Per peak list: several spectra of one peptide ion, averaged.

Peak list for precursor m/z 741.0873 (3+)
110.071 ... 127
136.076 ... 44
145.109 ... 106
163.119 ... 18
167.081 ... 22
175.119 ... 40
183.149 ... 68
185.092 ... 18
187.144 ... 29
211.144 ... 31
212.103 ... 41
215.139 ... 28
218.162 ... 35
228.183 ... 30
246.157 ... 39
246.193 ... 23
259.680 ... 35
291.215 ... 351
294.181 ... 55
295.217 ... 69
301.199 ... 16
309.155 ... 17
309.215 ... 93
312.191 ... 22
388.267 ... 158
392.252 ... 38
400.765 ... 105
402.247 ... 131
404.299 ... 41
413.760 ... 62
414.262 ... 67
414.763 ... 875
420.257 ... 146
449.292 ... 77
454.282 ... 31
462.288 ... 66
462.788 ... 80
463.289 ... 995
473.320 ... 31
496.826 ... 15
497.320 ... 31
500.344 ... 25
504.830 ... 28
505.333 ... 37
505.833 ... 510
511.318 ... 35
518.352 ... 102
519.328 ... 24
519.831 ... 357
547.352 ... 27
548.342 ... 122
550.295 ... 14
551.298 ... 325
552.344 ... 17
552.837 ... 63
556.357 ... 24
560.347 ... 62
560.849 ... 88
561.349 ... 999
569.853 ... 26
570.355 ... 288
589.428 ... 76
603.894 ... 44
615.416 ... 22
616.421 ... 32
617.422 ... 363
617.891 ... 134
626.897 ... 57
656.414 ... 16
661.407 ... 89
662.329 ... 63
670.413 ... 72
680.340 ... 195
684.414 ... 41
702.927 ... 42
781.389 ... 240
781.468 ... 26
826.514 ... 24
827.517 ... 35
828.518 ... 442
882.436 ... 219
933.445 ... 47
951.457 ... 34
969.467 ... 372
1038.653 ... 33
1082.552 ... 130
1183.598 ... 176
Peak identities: 145.109 -> whole tag, 183.149 -> internal-PL-CO, 187.144 -> internal-LT-CO, 211.144 -> internal-PL, 212.103 -> internal-PN, 215.139 -> internal-LT, 218.162 -> a1, 246.157 -> b1, 259.680 -> b2++, 291.215 -> y1, 294.181 -> internal-PLT-H2O, 309.155 -> internal-PNP, 309.215 -> b3++, 312.191 -> internal-PLT, 402.247 -> y2-H2O, 414.763 -> b5++, 420.257 -> y2, 454.282 -> b6-H2O++, 463.289 -> b6++, 500.344 -> b2-H2O, 511.318 -> b7-NH3++, 518.352 -> b2, 519.831 -> b7++, 551.298 -> y3, 561.349 -> b8-H2O++, 570.355 -> b8++, 589.428 -> a3, 617.422 -> b3, 617.891 -> b9-H2O++, 626.897 -> b9++, 661.407 -> b10-H2O++, 662.329 -> y4-H2O, 670.413 -> b10++, 680.340 -> y4, 781.389 -> y5, 828.518 -> b5, 882.436 -> y6, 951.457 -> y7-H2O, 969.467 -> y7, 1038.653 -> b7, 1082.552 -> y8, 1183.598 -> y9
Rank 1: (+144.10)-TK(+144.10)VPNPLTISTTEMEK(+144.10) - 99%
Formula: C89[13C]9H169N22[15N]3O30S | Cleavages seen: 14 of 15 | Protein's organism: Plasmodium falciparum | Order not fixed by the main ion series: P4-N5

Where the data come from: Taxonomy: Plasmodium falciparum. The peptide ions were fragmented by HCD.